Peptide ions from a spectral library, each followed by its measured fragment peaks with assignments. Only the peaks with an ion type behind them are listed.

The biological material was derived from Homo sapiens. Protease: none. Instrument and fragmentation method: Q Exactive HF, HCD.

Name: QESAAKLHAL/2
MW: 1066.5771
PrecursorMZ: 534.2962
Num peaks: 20
84.0451 16 E-H2O immonium
84.0815 20 K-NH3 immonium
86.0971 90 L/I immonium
101.0715 12 a1
102.0556 11 E immonium
110.0718 33 H immonium
132.1022 100 y1
203.1397 11 y2
230.1139 13 a2
240.0980 18 b2-H2O
241.0824 11 b2-NH3
258.1089 16 b2
340.1983 16 y3
424.2251 22 b8-H2O^2
424.7176 25 b8-NH3^2
453.2809 10 y4
459.7447 16 b9-H2O^2
525.2910 45 prec-H2O^2
525.7864 27 prec-NH3^2
810.4838 15 y8
Confidence: 0.99